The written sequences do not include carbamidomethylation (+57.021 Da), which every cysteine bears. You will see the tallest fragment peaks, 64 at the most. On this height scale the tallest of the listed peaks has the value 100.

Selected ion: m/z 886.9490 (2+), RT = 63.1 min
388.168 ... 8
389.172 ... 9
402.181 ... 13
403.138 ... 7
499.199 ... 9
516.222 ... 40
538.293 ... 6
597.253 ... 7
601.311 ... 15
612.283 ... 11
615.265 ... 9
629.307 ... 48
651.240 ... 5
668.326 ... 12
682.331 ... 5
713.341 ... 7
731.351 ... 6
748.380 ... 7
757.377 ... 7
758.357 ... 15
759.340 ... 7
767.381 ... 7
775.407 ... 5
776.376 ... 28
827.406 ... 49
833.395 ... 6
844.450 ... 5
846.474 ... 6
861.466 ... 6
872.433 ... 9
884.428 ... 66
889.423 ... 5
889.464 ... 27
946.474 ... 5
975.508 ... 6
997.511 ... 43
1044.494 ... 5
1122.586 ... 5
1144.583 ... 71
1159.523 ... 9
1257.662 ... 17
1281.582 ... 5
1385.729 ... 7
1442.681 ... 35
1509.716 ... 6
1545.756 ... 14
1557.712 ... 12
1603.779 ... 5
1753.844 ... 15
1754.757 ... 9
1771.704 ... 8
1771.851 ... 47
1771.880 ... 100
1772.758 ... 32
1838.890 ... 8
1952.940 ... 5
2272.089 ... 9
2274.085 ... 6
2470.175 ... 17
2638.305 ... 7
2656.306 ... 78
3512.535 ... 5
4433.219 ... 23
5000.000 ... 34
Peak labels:
y(6)+: 827.41
y(7)+: 884.43
y(8)+: 997.51
y(10)+: 1257.66
y(11)+: 1385.73
y(12)+: 1545.76
b(3)+: 388.17
b(4)+: 516.22
b(5)+: 629.31
b(6)+: 776.38
b(7)+: 889.46
b(8)+: 946.47
b(10)+: 1144.58
b(4)-NH3+: 499.20
b(5)-NH3+: 612.28
b(6)-H2O+: 758.36
b(6)-NH3+: 759.34
b(7)-NH3+: 872.43
a(5)+: 601.31
a(6)+: 748.38
a(7)+: 861.47
internal CQI: 402.18
internal NCQ: 403.14
Match: LNCQIFLGPTYYQR
Conf.: secure
Could also be: nothing close
Modifications: only the fixed ones
Monoisotopic mass: 1771.8716 Da
Explained intensity: 47%
Backbone bonds with an ion: 8 of 13
Measured neutral mass: 1771.883 Da
Order not shown by the fragments: L1-N2, P9-T10, Y11-R14

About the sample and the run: The sample analysed here came from Adineta vaga. Recorded for this sample: material: whole animal soluble protein extract. Protein cleavage by trypsin. The peptides were measured on timsTOF Pro.